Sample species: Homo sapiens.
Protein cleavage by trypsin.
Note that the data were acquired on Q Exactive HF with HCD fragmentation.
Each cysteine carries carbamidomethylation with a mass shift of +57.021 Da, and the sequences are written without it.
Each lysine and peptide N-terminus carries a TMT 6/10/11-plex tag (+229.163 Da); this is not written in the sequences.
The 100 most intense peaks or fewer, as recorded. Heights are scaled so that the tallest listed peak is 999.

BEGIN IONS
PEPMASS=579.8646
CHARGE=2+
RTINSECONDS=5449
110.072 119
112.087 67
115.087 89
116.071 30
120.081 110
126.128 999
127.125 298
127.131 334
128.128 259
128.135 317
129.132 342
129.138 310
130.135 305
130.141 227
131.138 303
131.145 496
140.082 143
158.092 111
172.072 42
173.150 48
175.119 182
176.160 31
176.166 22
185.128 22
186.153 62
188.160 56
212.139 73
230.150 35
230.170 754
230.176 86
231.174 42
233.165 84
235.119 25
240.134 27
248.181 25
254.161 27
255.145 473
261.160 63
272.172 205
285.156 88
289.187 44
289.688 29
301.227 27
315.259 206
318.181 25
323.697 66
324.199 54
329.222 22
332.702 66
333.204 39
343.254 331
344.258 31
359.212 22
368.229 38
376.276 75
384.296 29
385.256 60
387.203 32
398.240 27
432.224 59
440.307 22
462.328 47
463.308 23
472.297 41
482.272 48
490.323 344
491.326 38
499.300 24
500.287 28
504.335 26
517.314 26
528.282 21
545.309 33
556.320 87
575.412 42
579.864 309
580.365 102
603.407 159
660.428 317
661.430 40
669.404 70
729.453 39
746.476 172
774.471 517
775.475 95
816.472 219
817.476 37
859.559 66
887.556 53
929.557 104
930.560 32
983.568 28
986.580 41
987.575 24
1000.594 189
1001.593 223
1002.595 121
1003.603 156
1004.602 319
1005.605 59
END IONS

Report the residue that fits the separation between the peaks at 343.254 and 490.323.
The spacing comes out at 147.069. That corresponds to phenylalanine (F), residue mass 147.068.

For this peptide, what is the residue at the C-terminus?
Arginine (R).

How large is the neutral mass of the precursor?
Neutral mass = 2 × (m/z − 1.00728) = 1157.715 Da.

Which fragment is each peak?
y1 at 175.12, y2 at 272.17, y3 at 385.26, y4 at 499.30, y5 at 556.32, y6 at 669.40, y7 at 816.47, b1 at 343.25, b2 at 490.32, b3 at 603.41, b4 at 660.43, b5 at 774.47, b6 at 887.56, y1-NH3 at 158.09, y2-H2O at 254.16, y2-NH3 at 255.15, y3-NH3 at 368.23, y4-NH3 at 482.27, a1 at 315.26, a2 at 462.33, a3 at 575.41, a5 at 746.48, a6 at 859.56, p^2 at 579.86, int. GN at 172.07, int. FI-CO at 233.17, int. FI at 261.16, int. IGN at 285.16, int. FIG at 318.18, int. IGNL at 398.24, int. FIGN at 432.22, R-NH3 immonium at 112.09, F immonium at 120.08, cleaved tag at 230.17, reporter ion at 126.13, reporter ion at 127.13, reporter ion at 127.13, reporter ion at 128.13, reporter ion at 128.14, reporter ion at 129.13, reporter ion at 129.14, reporter ion at 130.14, reporter ion at 130.14, reporter ion at 131.14, reporter ion at 131.15, cleaved tag 13C at 231.17, b1 13C at 344.26, b2 13C at 491.33, p^2 13C at 580.37, b4 13C at 661.43, b5 13C at 775.48, y7 13C at 817.48

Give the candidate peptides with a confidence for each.
LFIGNLPR [99%]

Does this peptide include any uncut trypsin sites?
None present.

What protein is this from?
RNA-binding protein 4B (RBM4B, Q9BQ04), residues 4 to 11; the same sequence is also encoded elsewhere (other genes: 1).